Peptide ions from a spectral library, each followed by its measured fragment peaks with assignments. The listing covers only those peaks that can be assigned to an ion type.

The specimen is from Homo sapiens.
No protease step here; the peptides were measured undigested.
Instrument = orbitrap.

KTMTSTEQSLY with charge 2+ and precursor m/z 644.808
101.071	101	imm Q
102.055	88	imm E
136.076	429	imm Y
173.128	137	SL-28 internal
182.081	591	y1
198.087	172	QS-18 internal
201.123	85	SL internal
216.098	60	QS internal
231.097	37	TE internal
240.099	23	EQ-18 internal
258.108	48	EQ internal
295.165	146	y2
327.129	114	EQS-18 internal
345.139	58	EQS internal
359.154	45	TEQ internal
361.188	27	b3
381.180	49	b7-18^2
444.224	55	b4-18
446.186	27	STEQ internal
462.236	51	b4
497.727	58	b9^2
531.263	56	b5-18
549.267	27	b5
632.304	59	b6-18
650.318	98	b6
761.340	65	b7-18
779.359	335	b7
889.405	47	b8-18
907.417	232	b8
976.436	999	b9-18
994.450	540	b9
1089.517	100	b10-18
1107.531	114	b10
Certainty: 0.99

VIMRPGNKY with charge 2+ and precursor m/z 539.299
84.081	375	imm K-17
86.097	667	imm L/I
112.087	20	imm R-17
136.076	263	imm Y
182.081	123	y1
185.165	992	a2
213.159	214	b2
269.124	28	PGN internal
288.149	26	MR internal
310.175	41	y2
397.220	74	PGNK internal
401.234	19	IMR internal
500.300	131	b4
578.294	65	y5
734.392	84	y6
740.422	57	a7
768.416	296	b7
848.410	154	y7-17
865.431	999	y7
896.509	126	b8
978.518	433	y8
1077.591	573	p
Certainty: 0.99

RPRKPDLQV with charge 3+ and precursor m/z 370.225
84.043	110	imm Q-17
86.097	328	imm L/I
101.071	22	imm Q
118.086	173	y1
213.086	22	PD internal
228.135	10	y2-18
229.119	102	y2-17
254.160	14	b2
364.548	47	p-17^3
732.422	119	b6-18
733.412	54	b6-17
750.435	999	b6
835.524	201	a7
845.508	29	b7-18
863.518	287	b7
963.577	108	a8
974.553	110	b8-17
991.578	539	b8
1108.653	105	p
Certainty: 0.95

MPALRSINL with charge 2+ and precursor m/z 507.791
86.097	528	imm L/I
87.056	30	imm N
104.053	543	imm M
132.102	88	y1
141.102	38	PA-28 internal
169.097	46	PA internal
228.134	12	y2-18
229.098	14	b2
229.118	25	y2-17
246.145	49	y2
300.138	47	b3
433.755	13	y8-17^2
438.281	14	PALR internal
584.346	10	y5-18
602.361	70	y5
638.398	71	PALRSI internal
715.445	163	y6
741.438	42	a7
769.436	50	b7
786.483	488	y7
866.510	18	y8-17
883.533	999	y8
Certainty: 0.99

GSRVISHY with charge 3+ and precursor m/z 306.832
72.081	599	imm V
86.097	999	imm L/I
110.071	916	imm H
112.087	97	imm R-17
136.076	269	imm Y
145.060	91	b2
182.081	89	y1
301.161	718	b3
319.139	322	y2
372.236	190	a4
388.163	51	y3-18
400.231	274	b4
406.171	561	y3
456.291	121	SRVI internal
519.255	64	y4
861.459	425	y7
Certainty: 0.99